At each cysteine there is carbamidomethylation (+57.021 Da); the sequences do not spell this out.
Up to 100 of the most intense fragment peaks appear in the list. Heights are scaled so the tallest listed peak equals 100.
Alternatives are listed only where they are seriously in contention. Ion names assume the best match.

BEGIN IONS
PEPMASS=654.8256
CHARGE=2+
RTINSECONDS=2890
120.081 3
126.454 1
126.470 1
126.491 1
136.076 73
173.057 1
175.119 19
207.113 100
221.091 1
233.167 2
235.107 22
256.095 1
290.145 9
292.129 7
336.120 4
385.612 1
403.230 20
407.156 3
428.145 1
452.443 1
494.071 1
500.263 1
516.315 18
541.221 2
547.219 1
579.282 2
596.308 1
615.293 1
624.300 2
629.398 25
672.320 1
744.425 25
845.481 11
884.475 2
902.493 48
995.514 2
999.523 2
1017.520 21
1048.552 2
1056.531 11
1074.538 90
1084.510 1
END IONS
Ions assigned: y1 +R = 175.119, y2 +D = 290.145, y3 +I = 403.230, y4 +I = 516.315, y5 +L = 629.398, y6 +D = 744.425, y8 +GT = 902.493, y9 +N[Deamidated] = 1017.520, y10 +G = 1074.538, b2 +AY = 235.107, b3 +G = 292.129, b4 +N[Deamidated] = 407.156, y8-H2O = 884.475, y9-H2O++ = 500.263, y10-H2O = 1056.531, b6-H2O = 547.219, a2 = 207.113, int. GN[Deamidated] = 173.057, int. YG = 221.091, int. YGN[Deamidated] = 336.120, Y immonium = 136.076
What it could be:
* AYGN[Deamidated]GTDLIIDR, 0.99
Mods: deamidation on N4; Calculated mass: 1307.6357 Da; Explained intensity: 92%; Backbone bonds with an ion: 9 of 11; Protein match: ethanolamine kinase (SMACR_04292, A0A8S9A210); Organism: Sordaria macrospora; Precursor neutral mass: 1307.637 Da; Residues whose order the peaks leave open: A1-Y2, G5-T6

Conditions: Sample source (organism): Sordaria macrospora. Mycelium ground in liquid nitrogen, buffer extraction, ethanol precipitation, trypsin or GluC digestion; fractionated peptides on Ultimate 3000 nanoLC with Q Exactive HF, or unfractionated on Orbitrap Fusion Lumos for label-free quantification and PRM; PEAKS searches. Experimental condition: strain: R19027 (wild type); genotype: wild type; genome: PRJNA391581; material: mycelium; time: 7 days; medium: BMM liquid medium; method: trypsin digestion, pH 8. Proteins were cut into peptides with trypsin.